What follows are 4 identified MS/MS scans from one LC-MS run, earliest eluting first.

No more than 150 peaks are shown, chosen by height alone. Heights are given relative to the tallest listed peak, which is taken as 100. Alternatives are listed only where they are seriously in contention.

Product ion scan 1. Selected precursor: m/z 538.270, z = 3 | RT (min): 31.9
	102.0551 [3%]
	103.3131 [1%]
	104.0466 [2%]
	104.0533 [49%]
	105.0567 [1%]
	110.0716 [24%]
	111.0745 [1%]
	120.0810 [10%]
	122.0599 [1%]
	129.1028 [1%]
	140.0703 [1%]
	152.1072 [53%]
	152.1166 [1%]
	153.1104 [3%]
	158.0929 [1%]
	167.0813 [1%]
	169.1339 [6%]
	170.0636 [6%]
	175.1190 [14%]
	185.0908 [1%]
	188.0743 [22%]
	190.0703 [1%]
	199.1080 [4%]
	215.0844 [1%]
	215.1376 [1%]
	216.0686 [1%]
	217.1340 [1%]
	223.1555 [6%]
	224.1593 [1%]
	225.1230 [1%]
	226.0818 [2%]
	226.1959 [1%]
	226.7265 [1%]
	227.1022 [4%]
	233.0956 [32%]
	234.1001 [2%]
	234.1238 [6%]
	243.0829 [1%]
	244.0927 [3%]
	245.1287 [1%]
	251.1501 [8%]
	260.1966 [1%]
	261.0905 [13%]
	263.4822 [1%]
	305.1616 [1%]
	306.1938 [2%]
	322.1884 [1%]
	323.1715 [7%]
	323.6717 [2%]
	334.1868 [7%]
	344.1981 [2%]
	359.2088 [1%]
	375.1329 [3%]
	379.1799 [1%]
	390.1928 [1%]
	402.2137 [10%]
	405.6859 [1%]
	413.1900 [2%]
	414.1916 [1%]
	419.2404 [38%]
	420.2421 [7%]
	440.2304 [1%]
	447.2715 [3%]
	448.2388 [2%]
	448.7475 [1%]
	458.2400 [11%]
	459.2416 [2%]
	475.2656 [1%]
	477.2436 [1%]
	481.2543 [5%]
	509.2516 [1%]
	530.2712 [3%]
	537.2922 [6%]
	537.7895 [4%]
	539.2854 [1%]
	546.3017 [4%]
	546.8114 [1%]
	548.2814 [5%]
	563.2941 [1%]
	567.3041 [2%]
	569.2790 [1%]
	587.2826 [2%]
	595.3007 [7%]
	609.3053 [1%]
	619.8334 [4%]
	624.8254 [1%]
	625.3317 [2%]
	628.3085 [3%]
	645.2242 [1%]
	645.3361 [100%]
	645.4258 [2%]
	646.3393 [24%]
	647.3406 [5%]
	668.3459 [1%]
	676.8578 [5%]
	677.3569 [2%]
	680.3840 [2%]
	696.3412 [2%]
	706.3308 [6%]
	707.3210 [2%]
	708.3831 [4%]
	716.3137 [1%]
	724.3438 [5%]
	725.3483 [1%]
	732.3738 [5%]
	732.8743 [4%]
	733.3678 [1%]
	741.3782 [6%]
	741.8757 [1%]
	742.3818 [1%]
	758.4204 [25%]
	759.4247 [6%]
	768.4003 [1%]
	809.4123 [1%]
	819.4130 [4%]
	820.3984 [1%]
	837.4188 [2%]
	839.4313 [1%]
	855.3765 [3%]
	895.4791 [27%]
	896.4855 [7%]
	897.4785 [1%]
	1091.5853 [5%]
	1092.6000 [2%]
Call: MENFK[+68.0262]HLPEPFR
Match confidence: 0.99
Mods: crotonylation on K5
Theoretical neutral mass: 1611.7868 Da
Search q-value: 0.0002
Precursor neutral mass: 1611.788 Da
Labelled peaks: [(102.0551, "imm(E)"), (104.0533, "imm(M)"), (105.0567, "imm(M) iso1"), (110.0716, "imm(H)"), (111.0745, "imm(H) iso1"), (120.0810, "imm(F)"), (158.0929, "y1-17"), (175.1190, "y1"), (199.1080, "PE-28 internal"), (217.1340, "PF-28 internal"), (223.1555, "HL-28 internal"), (224.1593, "HL-28 internal iso1"), (226.0818, "EN-18 internal"), (227.1022, "PE internal"), (233.0956, "a2"), (234.1001, "a2 iso1"), (243.0829, "b2-18"), (244.0927, "EN internal"), (245.1287, "PF internal"), (251.1501, "HL internal"), (261.0905, "b2"), (305.1616, "y2-17"), (306.1938, "K[+68.0262]H-28 internal"), (322.1884, "y2"), (323.1715, "y5^2+"), (323.6717, "y5^2+ iso1"), (334.1868, "K[+68.0262]H internal"), (344.1981, "FK[+68.0262] internal"), (375.1329, "b3"), (402.2137, "y3-17"), (419.2404, "y3"), (420.2421, "y3 iso1"), (447.2715, "K[+68.0262]HL internal"), (448.2388, "y7^2+"), (458.2400, "NFK[+68.0262] internal"), (459.2416, "NFK[+68.0262] internal iso1"), (477.2436, "HLPE internal"), (481.2543, "FK[+68.0262]H internal"), (530.2712, "y4-18"), (546.3017, "y8^2+"), (548.2814, "y4"), (587.2826, "ENFK[+68.0262] internal"), (595.3007, "NFK[+68.0262]H internal"), (619.8334, "y9^2+"), (628.3085, "y5-17"), (645.3361, "y5"), (646.3393, "y5 iso1"), (647.3406, "y5 iso2"), (668.3459, "y10-17^2+"), (676.8578, "y10^2+"), (677.3569, "y10^2+ iso1"), (732.3738, "y11-18^2+"), (732.8743, "y11-18^2+ iso1"), (741.3782, "y11^2+"), (741.8757, "y11^2+ iso1"), (742.3818, "y11^2+ iso2"), (758.4204, "y6"), (759.4247, "y6 iso1"), (855.3765, "b6"), (895.4791, "y7"), (896.4855, "y7 iso1"), (1091.5853, "y8")]

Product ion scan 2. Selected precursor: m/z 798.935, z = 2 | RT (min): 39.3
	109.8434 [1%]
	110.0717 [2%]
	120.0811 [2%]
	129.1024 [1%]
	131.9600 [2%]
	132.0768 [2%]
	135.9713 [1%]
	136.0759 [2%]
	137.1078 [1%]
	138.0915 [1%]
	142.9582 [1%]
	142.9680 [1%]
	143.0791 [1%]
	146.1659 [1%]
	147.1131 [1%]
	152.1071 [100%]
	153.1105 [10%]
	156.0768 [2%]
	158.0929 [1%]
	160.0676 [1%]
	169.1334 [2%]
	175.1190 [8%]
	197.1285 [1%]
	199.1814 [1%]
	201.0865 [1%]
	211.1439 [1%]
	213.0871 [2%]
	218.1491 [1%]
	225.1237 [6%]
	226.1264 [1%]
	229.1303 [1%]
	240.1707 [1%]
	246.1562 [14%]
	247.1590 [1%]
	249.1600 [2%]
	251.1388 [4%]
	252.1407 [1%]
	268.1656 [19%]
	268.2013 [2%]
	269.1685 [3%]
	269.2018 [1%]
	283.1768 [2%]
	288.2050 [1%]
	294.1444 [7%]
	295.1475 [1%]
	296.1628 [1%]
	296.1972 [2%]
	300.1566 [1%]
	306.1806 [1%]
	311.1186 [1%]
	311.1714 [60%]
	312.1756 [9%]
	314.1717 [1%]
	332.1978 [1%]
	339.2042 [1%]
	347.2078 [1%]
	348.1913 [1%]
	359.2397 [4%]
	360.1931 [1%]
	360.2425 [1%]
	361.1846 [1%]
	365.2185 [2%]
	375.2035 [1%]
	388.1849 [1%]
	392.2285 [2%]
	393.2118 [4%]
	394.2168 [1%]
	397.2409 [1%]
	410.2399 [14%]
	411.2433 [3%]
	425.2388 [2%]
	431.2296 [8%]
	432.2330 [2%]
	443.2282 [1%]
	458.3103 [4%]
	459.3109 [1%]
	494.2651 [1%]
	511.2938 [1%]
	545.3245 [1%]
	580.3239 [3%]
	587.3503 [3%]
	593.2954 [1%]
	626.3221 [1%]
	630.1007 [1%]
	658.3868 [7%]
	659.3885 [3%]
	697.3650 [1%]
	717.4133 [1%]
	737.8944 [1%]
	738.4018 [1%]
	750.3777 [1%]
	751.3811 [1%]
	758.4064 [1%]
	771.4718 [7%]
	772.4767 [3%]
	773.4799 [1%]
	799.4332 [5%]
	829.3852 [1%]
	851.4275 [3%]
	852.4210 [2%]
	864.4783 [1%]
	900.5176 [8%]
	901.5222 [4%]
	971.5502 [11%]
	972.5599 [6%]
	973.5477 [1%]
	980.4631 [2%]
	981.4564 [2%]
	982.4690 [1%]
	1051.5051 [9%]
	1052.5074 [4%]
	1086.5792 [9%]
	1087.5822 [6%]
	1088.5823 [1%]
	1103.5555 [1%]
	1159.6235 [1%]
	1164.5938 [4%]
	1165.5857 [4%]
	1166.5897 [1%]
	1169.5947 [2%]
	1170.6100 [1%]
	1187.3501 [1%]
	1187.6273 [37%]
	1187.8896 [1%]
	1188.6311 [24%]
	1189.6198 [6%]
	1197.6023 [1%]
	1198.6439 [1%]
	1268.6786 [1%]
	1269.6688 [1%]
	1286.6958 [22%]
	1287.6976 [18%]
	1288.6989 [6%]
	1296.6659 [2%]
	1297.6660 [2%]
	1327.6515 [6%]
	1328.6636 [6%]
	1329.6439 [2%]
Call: NK[+68.0262]VTDAEIAEVLAR
Match confidence: 0.99
Mods: crotonylation on K2
Theoretical neutral mass: 1595.8519 Da
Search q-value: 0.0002
Precursor neutral mass: 1595.855 Da
Labelled peaks: [(158.0929, "y1-17"), (175.1190, "y1"), (201.0865, "AE internal"), (229.1303, "y2-17"), (246.1562, "y2"), (247.1590, "y2 iso1"), (268.2013, "K[+68.0262]V-28 internal"), (269.2018, "K[+68.0262]V-28 internal iso1"), (283.1768, "a2"), (294.1444, "b2-17"), (295.1475, "b2-17 iso1"), (296.1628, "AEI-18 internal"), (296.1972, "K[+68.0262]V internal"), (300.1566, "AEV internal"), (311.1714, "b2"), (312.1756, "b2 iso1"), (314.1717, "AEI internal"), (359.2397, "y3"), (360.2425, "y3 iso1"), (392.2285, "b3-18"), (393.2118, "b3-17"), (394.2168, "b3-17 iso1"), (410.2399, "b3"), (411.2433, "b3 iso1"), (458.3103, "y4"), (459.3109, "y4 iso1"), (494.2651, "b4-17"), (587.3503, "y5"), (658.3868, "y6"), (659.3885, "y6 iso1"), (771.4718, "y7"), (772.4767, "y7 iso1"), (773.4799, "y7 iso2"), (900.5176, "y8"), (901.5222, "y8 iso1"), (971.5502, "y9"), (972.5599, "y9 iso1"), (1086.5792, "y10"), (1087.5822, "y10 iso1"), (1088.5823, "y10 iso2"), (1187.6273, "y11"), (1188.6311, "y11 iso1"), (1268.6786, "y12-18"), (1286.6958, "y12"), (1287.6976, "y12 iso1"), (1288.6989, "y12 iso2")]

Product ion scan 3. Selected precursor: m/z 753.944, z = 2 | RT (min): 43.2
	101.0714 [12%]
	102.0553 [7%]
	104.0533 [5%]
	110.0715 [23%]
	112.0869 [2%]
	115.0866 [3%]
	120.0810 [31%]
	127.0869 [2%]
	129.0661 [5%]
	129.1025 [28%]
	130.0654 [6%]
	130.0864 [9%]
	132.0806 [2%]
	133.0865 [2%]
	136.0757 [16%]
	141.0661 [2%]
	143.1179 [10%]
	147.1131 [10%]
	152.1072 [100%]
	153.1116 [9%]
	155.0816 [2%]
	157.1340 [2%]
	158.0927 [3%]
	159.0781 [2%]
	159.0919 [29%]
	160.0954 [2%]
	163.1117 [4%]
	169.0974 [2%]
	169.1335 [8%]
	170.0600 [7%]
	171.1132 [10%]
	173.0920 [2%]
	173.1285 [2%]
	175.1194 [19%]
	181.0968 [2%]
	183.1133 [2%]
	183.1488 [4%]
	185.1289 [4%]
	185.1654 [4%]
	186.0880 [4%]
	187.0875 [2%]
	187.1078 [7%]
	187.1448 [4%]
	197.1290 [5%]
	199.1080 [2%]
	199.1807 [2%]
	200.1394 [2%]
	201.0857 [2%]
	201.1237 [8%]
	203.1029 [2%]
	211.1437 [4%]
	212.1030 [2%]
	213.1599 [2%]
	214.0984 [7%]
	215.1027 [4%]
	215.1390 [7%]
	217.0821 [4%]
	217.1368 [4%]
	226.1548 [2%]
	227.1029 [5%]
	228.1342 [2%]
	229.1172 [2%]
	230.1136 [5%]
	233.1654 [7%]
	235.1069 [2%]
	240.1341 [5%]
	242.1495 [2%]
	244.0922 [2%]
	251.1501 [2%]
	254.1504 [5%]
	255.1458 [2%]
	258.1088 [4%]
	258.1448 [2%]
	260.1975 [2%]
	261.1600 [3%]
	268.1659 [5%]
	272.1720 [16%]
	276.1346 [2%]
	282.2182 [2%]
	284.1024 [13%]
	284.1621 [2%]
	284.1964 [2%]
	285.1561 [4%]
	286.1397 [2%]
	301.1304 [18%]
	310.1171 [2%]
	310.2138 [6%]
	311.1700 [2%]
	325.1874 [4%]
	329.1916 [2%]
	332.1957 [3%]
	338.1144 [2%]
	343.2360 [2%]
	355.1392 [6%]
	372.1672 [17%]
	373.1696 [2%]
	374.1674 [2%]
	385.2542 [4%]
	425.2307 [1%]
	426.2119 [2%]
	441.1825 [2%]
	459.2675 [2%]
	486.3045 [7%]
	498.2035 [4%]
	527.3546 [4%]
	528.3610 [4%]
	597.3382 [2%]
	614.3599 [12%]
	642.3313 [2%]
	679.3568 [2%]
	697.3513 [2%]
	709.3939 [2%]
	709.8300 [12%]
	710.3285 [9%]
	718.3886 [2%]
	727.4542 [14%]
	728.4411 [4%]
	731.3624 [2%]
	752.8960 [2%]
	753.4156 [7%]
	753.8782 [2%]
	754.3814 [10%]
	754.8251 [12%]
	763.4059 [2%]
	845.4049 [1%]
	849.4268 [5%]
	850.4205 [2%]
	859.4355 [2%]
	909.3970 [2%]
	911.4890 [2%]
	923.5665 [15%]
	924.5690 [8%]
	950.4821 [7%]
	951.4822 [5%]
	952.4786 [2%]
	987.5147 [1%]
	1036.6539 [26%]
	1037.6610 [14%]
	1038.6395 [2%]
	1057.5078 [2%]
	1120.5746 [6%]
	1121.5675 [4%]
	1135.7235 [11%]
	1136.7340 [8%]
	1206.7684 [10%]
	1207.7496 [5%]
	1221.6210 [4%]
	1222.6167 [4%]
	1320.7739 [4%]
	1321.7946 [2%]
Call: WNAVLK[+68.0262]LQTLPR
Match confidence: 0.99
Mods: crotonylation on K6
Theoretical neutral mass: 1505.8718 Da
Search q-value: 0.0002
Precursor neutral mass: 1505.873 Da
Labelled peaks: [(101.0714, "imm(Q)"), (112.0869, "imm(R-17)"), (158.0927, "y1-17"), (159.0919, "imm(W)"), (160.0954, "imm(W) iso1"), (175.1194, "y1"), (255.1458, "y2-17"), (272.1720, "y2"), (284.1024, "b2-17"), (284.1964, "AVL internal"), (285.1561, "NAV internal"), (301.1304, "b2"), (355.1392, "b3-17"), (372.1672, "b3"), (373.1696, "b3 iso1"), (385.2542, "y3"), (486.3045, "y4"), (597.3382, "y5-17"), (614.3599, "y5"), (727.4542, "y6"), (923.5665, "y7"), (924.5690, "y7 iso1"), (1036.6539, "y8"), (1037.6610, "y8 iso1"), (1135.7235, "y9"), (1136.7340, "y9 iso1"), (1206.7684, "y10")]

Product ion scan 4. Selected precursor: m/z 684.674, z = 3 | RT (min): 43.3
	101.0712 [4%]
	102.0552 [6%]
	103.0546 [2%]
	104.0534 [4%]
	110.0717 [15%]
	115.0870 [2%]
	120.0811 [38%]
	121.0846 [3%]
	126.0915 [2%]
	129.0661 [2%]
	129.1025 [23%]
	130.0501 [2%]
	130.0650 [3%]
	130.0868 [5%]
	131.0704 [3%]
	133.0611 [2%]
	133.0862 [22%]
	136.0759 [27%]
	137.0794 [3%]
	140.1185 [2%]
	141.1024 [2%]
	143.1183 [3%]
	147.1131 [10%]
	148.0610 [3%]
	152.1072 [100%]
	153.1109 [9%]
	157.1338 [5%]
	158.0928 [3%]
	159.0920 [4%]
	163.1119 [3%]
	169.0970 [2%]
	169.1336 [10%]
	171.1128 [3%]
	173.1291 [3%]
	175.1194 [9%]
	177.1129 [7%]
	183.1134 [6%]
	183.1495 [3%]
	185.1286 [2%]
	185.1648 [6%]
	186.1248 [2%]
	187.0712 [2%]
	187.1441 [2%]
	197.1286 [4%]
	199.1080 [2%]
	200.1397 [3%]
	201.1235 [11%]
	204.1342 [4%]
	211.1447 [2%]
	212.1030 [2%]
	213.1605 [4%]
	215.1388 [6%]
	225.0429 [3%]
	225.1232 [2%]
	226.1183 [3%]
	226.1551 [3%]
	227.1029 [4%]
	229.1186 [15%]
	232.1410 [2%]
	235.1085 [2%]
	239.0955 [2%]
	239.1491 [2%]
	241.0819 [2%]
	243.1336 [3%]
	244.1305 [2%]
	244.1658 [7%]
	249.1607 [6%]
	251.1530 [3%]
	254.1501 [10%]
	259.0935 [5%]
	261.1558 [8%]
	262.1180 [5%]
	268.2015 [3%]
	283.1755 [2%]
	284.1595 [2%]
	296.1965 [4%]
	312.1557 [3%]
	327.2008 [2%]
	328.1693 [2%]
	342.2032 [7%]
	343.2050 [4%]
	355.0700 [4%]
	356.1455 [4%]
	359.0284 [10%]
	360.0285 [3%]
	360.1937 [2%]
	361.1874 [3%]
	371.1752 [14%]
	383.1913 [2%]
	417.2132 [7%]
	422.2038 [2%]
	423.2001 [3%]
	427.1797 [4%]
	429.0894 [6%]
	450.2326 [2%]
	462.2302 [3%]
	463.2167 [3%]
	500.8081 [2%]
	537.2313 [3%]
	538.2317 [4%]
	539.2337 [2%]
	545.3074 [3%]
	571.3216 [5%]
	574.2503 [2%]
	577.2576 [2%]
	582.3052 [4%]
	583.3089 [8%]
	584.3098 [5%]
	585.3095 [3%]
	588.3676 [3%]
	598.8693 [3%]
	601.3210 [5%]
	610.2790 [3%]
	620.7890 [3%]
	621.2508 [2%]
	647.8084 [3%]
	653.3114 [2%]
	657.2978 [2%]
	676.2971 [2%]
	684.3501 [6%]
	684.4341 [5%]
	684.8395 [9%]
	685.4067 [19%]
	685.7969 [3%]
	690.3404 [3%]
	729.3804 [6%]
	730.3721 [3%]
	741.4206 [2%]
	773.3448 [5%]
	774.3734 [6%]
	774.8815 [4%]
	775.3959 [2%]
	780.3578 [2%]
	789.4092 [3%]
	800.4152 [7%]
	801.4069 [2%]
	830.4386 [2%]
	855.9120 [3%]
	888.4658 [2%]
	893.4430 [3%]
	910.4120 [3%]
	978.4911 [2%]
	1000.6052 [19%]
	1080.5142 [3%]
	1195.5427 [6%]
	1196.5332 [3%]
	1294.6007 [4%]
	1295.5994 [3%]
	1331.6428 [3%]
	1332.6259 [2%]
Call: LDLYGK[+68.0262]VDGLHYFSDNK
Match confidence: 0.99
Mods: crotonylation on K6
Theoretical neutral mass: 2051.0000 Da
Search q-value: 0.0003
Precursor neutral mass: 2051.000 Da
Labelled peaks: [(110.0717, "imm(H)"), (120.0811, "imm(F)"), (121.0846, "imm(F) iso1"), (129.1025, "y1-18"), (130.0868, "y1-17"), (136.0759, "imm(Y)"), (137.0794, "imm(Y) iso1"), (147.1131, "y1"), (201.1235, "a2"), (229.1186, "b2"), (244.1305, "y2-17"), (261.1558, "y2"), (342.2032, "b3"), (417.2132, "YGK[+68.0262] internal"), (423.2001, "DGLH internal"), (463.2167, "y4"), (610.2790, "y5"), (647.8084, "y11^2+"), (773.3448, "y6"), (774.3734, "y13^2+"), (774.8815, "y13^2+ iso1"), (855.9120, "y14^2+"), (910.4120, "y7"), (1080.5142, "y9"), (1195.5427, "y10"), (1294.6007, "y11"), (1295.5994, "y11 iso1")]

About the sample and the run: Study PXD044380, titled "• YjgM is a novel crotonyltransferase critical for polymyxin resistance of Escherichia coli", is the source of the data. The analysed material came from Escherichia coli. Whole-cell protein digested with trypsin; crotonyl-lysine peptides enriched with anti-crotonyl resin; nanoLC on a 15 cm C18 column with a 40 min gradient; NSI Q Exactive Plus MS/MS. Recorded for this sample: material: whole-cell protein; genotype: wild type; extract: crotonyl-lysine peptide enrichment. Proteins were digested with trypsin. The experiment used HCD for fragmentation.